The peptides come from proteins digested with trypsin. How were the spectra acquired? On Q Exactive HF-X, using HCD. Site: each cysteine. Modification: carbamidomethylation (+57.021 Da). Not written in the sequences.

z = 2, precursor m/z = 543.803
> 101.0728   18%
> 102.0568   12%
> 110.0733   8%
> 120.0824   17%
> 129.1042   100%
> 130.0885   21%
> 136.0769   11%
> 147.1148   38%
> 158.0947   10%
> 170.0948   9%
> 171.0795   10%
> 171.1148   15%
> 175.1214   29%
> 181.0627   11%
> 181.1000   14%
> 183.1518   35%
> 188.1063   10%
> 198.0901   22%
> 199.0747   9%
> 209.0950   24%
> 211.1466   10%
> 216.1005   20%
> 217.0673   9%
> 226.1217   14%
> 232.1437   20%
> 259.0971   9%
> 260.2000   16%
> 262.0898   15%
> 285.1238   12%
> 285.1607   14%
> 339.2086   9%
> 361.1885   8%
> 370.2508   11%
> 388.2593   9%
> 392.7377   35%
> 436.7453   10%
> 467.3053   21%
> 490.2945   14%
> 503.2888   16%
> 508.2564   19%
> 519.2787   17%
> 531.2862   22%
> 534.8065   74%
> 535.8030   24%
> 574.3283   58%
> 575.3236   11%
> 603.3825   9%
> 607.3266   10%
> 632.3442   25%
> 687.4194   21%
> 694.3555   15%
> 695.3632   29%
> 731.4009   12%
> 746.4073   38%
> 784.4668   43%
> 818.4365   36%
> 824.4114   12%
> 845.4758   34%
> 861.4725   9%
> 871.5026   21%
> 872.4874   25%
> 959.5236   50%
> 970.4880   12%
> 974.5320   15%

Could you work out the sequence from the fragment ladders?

Precursor at m/z 543.803 and 2+, hence neutral mass 1085.591 Da.

y ions read from the C-terminal end; the starting point is water plus a proton (19.018):
y1 147.1148: +128.0970 = K
y2 260.2000: +113.0852 = L/I
y3 388.2593: +128.0593 = Q
y4 503.2888: +115.0295 = D
y5 574.3283: +71.0395 = A
y6 687.4194: +113.0911 = L/I
y7 784.4668: +97.0474 = P
y8 871.5026: +87.0358 = S
MH+ - last y ion: 215.10 = a gap that could be N + T, or Q + S

Combined: (215.10 Da)SPLADQLK. These steps give only the mass of each gap. Each L may be isoleucine.

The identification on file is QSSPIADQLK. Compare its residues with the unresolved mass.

215.10 Da is QS, whose residues add up to 215.091.
Calculated mass 1085.572 Da; observed 1085.591 Da.

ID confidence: near certain, 99%
Peak annotations: 101.0728: a1 | 129.1042: y1-H2O | 130.0885: y1-NH3 | 147.1148: y1 | 188.1063: a2 | 198.0901: b2-H2O | 199.0747: b2-NH3 | 216.1005: b2 | 260.2000: y2 | 285.1238: b3-H2O | 370.2508: y3-H2O | 388.2593: y3 | 392.7377: y7++ | 503.2888: y4 | 574.3283: y5 | 687.4194: y6 | 784.4668: y7 | 871.5026: y8